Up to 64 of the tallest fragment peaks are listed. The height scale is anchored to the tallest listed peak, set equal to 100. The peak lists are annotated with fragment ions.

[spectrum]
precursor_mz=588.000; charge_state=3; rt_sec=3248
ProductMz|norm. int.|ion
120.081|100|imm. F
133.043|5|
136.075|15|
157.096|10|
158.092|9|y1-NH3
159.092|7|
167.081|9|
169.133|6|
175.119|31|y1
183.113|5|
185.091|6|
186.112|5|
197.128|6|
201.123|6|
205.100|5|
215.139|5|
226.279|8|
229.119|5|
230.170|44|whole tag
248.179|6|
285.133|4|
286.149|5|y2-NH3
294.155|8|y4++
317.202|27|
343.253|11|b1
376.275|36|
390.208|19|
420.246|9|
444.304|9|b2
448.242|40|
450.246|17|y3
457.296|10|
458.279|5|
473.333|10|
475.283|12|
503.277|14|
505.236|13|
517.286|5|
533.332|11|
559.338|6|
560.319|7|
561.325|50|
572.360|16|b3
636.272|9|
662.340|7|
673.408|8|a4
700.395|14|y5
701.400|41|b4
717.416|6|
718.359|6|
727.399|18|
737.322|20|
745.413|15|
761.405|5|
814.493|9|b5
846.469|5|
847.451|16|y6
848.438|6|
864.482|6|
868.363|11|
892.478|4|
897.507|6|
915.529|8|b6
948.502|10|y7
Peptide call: (tmt)-ITQELTFLHFQR
Posterior probability: 99%
PTMs: a TMT 6/10/11-plex tag on the N-terminus
Bonds covered: 10 of 11
Protein's organism: Homo sapiens
Precursor neutral mass: 1760.978 Da
Residues the ladder does not order: F10-Q11

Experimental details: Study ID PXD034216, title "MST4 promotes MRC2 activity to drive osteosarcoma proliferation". Taxon: Homo sapiens. Conditions of this sample: strain: SaOS-2; material: osteosarcoma cells; tmt mix: MST4 overexpression and empty vector control, three replicates each. Digestion: trypsin. Which instrument and fragmentation? Orbitrap Fusion and HCD.